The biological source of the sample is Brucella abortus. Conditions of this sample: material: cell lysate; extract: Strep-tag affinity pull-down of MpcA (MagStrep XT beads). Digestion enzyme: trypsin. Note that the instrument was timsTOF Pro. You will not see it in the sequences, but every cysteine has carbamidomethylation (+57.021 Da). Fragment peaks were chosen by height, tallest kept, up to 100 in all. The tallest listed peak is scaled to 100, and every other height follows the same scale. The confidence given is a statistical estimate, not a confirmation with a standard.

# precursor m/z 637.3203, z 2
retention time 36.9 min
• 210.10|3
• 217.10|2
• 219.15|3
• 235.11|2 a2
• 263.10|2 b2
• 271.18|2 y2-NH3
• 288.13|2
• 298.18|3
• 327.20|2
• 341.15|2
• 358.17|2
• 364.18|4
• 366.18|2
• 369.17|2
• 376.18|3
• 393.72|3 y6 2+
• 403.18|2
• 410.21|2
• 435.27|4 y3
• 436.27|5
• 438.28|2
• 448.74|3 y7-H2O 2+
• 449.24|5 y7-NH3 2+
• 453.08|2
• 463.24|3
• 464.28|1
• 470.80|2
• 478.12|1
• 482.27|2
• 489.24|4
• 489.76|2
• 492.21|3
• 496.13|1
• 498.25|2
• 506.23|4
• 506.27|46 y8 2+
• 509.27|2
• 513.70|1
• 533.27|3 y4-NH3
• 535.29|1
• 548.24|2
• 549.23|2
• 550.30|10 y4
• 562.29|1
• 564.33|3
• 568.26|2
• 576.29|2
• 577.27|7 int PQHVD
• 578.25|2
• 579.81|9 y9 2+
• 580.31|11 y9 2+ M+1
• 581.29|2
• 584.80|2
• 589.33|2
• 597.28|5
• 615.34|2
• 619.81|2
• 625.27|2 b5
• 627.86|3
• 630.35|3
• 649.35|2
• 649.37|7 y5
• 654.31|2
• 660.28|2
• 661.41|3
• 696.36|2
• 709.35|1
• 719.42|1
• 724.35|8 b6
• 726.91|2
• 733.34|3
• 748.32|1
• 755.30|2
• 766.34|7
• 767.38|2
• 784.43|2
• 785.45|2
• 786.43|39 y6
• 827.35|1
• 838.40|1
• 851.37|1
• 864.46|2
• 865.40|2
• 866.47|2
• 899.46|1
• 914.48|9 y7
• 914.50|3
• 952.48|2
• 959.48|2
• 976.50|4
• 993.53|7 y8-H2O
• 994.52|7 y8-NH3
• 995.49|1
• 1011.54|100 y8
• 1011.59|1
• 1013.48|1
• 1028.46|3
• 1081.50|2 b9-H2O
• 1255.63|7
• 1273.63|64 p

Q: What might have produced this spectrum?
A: DFPQHVDFLR
Estimated probability: 0.99

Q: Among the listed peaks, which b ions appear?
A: b2, b5 and b6.

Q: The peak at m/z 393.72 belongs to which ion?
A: Peak m/z 393.72 -> y6 2+: the last 6 residues (HVDFLR), charge 2+.